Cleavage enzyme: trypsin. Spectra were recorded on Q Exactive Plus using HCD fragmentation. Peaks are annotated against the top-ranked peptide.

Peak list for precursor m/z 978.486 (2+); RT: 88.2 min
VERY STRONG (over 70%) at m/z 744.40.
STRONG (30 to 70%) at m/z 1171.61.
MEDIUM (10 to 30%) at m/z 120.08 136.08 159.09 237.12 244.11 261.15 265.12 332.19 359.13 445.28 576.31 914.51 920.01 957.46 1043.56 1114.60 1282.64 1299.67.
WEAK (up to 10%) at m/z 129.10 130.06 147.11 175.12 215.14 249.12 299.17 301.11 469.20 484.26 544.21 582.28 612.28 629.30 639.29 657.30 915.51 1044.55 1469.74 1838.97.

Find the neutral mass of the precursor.
The value is 1954.957 Da, the product of (m/z − 1.00728) and 2.

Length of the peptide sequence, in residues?
20 residues.

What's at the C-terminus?
Lysine (K)

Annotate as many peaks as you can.
mz,ion
147.11,y1
261.15,y3
332.19,y4
445.28,y5
744.40,y8
914.51,y10
1043.56,y11
1114.60,y12
1171.61,y13
1299.67,y14
244.11,b2
359.13,b3
544.21,b5
657.30,b6
129.10,y1-18
1282.64,y14-17
639.29,b6-18
629.30,a6
299.17,internal-QGI
301.11,internal-DQG
484.26,internal-PAMLA
159.09,Imm-W

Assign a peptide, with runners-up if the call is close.
GWDQGIQGAEGIPAMLAGGK
P(correct): 99%

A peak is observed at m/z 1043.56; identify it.
That's y11 at m/z 1043.56, in other words the last 11 residues (EGIPAMLAGGK), charge 1+.

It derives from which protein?
peptidylprolyl isomerase (AXG93_4542s1470, A0A176W365), residues 242 to 261.